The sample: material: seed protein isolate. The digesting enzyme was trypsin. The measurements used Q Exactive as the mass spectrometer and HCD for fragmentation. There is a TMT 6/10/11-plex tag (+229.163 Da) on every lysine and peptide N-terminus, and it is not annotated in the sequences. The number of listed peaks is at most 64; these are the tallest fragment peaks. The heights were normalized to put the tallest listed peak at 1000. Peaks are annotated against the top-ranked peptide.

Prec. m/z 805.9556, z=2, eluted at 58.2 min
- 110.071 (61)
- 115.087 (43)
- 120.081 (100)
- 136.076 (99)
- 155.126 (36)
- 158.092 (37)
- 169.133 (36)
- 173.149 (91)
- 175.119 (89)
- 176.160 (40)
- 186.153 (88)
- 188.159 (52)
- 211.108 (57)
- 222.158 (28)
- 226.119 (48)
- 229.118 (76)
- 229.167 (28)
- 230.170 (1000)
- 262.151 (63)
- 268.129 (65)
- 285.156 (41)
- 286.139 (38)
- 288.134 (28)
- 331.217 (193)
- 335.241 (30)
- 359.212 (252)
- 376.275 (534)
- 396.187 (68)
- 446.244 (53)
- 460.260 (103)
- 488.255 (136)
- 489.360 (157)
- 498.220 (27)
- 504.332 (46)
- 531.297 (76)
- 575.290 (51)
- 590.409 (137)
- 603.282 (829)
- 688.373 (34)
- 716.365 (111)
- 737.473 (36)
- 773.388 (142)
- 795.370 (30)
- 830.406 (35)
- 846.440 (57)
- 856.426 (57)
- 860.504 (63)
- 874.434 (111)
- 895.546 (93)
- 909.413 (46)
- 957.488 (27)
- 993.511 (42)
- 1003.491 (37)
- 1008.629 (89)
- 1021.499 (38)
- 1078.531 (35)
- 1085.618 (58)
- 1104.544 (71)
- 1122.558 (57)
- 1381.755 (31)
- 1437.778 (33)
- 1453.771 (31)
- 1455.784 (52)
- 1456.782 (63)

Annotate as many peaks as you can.
376.275 = y1, 489.360 = y2, 590.409 = y3, 737.473 = y4, 895.546 = y6, 1008.629 = y7, 359.212 = b1, 488.255 = b2, 603.282 = b3, 716.365 = b4, 773.388 = b5, 874.434 = b6, 1021.499 = b7, 1122.558 = b8, 856.426 = b6-H2O, 1003.491 = b7-H2O, 1104.544 = b8-H2O, 331.217 = a1, 460.260 = a2, 575.290 = a3, 688.373 = a4, 846.440 = a6, 993.511 = a7, 229.118 = DI internal, 286.139 = DIG internal, 120.081 = immonium F, 230.170 = cleaved tag

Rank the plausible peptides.
EEDIGTFTIK
Chance of being right: 0.99
Next best: none found

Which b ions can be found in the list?
b1, b2, b3, b4, b5, b6, b7 and b8.